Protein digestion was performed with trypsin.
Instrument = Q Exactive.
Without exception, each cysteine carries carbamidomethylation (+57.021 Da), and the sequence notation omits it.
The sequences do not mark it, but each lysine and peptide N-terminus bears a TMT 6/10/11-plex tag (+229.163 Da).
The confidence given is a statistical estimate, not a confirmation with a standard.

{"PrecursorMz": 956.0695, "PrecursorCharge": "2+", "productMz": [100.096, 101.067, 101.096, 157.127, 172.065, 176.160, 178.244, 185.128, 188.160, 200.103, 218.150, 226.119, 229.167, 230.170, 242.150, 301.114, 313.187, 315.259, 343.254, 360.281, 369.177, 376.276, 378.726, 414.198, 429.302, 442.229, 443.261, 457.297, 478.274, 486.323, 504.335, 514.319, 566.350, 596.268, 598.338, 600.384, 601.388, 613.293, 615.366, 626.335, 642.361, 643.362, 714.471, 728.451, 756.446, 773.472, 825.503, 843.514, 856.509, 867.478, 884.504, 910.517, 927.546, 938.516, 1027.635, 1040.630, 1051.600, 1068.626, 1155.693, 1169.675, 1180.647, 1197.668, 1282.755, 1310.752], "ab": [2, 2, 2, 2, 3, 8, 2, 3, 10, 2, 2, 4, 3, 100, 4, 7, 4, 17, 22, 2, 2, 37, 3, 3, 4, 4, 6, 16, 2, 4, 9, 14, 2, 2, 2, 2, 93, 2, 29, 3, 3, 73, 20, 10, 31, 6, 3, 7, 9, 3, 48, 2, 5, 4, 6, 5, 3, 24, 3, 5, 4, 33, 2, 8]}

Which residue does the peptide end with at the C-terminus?
K, lysine.

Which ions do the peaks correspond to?
185.128 = int AL, 200.103 = int QA, 226.119 = int PQ, 230.170 = tag ion, 242.150 = int IQ, 301.114 = int NGE, 313.187 = int IQA, 315.259 = a1, 343.254 = b1, 376.276 = y1, 414.198 = int NGEI, 429.302 = a2, 442.229 = int EIQA, 457.297 = b2, 486.323 = a3, 504.335 = y2, 514.319 = b3, 601.388 = y3, 615.366 = a4, 626.335 = b4-NH3, 643.362 = b4, 714.471 = y4, 728.451 = a5, 756.446 = b5, 825.503 = y5-H2O, 843.514 = y5, 856.509 = a6, 867.478 = b6-NH3, 884.504 = b6, 938.516 = b7-NH3, 1027.635 = y7, 1040.630 = a8, 1051.600 = b8-NH3, 1068.626 = b8, 1155.693 = y8, 1169.675 = a9, 1180.647 = b9-NH3, 1197.668 = b9, 1282.755 = a10, 1310.752 = b10

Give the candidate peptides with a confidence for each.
{"LNGEIQALELPQK": "almost certain, 99%"}

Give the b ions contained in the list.
b1, b2, b3, b4, b5, b6, b8, b9 and b10.

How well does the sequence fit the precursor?
theoretical_mz=956.0694; error=+0.1 ppm.